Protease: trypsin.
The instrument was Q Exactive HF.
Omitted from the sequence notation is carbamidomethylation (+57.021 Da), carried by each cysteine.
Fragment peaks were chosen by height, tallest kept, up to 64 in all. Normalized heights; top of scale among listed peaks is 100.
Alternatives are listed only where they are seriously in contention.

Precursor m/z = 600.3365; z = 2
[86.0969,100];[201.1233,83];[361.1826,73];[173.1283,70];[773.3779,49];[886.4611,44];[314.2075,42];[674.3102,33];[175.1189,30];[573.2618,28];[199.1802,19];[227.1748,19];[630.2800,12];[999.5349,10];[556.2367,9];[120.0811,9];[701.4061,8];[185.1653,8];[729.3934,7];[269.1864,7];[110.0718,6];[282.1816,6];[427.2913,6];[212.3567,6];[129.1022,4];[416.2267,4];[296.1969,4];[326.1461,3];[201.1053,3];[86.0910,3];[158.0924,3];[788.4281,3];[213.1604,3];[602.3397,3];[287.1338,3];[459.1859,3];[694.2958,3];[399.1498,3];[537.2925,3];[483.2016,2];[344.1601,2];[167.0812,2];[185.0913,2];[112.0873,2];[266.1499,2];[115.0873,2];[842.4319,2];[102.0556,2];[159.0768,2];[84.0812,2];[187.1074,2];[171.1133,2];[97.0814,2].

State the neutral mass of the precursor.
Applying (m/z − 1.00728) × 2 yields 1198.658 Da.

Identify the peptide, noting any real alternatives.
{"SLILVTPDGER": "99%"}

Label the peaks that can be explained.
86.0969 → immonium L/I
201.1233 → b2
361.1826 → y3
173.1283 → a2
773.3779 → y7
886.4611 → y8
314.2075 → b3
674.3102 → y6
175.1189 → y1
573.2618 → y5
199.1802 → int LI-28
227.1748 → int LI
556.2367 → y5-17
185.1653 → int LV-28
427.2913 → b4
296.1969 → b3-18
158.0924 → y1-17
213.1604 → int LV
287.1338 → y5^2+
459.1859 → y4-17
399.1498 → int PDGE
344.1601 → y3-17
112.0873 → immonium R-17
102.0556 → immonium E

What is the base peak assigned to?
The peak at m/z 86.0969 is immonium L/I: the immonium ion of leucine or isoleucine.

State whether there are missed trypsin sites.
It has none.